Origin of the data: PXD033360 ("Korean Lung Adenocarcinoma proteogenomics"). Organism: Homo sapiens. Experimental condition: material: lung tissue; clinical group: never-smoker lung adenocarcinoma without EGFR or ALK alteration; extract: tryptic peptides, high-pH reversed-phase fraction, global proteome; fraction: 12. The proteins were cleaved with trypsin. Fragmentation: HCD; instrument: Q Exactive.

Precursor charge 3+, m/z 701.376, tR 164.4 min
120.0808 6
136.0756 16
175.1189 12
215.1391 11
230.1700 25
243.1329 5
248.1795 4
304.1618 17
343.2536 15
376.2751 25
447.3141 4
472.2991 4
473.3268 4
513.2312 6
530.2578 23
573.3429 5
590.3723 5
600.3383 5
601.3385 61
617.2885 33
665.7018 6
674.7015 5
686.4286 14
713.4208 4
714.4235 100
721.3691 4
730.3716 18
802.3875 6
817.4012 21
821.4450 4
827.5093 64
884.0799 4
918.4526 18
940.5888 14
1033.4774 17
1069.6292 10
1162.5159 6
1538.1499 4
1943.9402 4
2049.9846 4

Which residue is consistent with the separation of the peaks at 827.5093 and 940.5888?
Gap 113.0795: leucine or isoleucine (L/I), residue mass 113.0841.

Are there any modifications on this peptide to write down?
Yes, the peptide is modified: a TMT 6/10/11-plex tag on the N-terminus.

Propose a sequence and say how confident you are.
[TMT6plex]-LEELILEDTSLSPEER, probability 99%

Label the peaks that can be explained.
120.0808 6 ?
136.0756 16 ?
175.1189 12 y1
215.1391 11 internal EL-CO
230.1700 25 whole tag
243.1329 5 internal EL
248.1795 4 ?
304.1618 17 y2
343.2536 15 b1
376.2751 25 ?
447.3141 4 ?
472.2991 4 b2
473.3268 4 ?
513.2312 6 y4-NH3
530.2578 23 y4
573.3429 5 a3
590.3723 5 ?
600.3383 5 ?
601.3385 61 b3
617.2885 33 y5
665.7018 6 ?
674.7015 5 ?
686.4286 14 a4
713.4208 4 ?
714.4235 100 b4
721.3691 4 ?
730.3716 18 y6
802.3875 6 ?
817.4012 21 y7
821.4450 4 ?
827.5093 64 b5
884.0799 4 ?
918.4526 18 y8
940.5888 14 b6
1033.4774 17 y9
1069.6292 10 b7
1162.5159 6 y10
1538.1499 4 ?
1943.9402 4 ?
2049.9846 4 ?

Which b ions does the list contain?
b1, b2, b3, b4, b5, b6 and b7.

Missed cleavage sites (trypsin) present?
Count: 0.

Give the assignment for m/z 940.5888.
m/z 940.5888 = b6; the first 6 residues (LEELIL), charge 1+.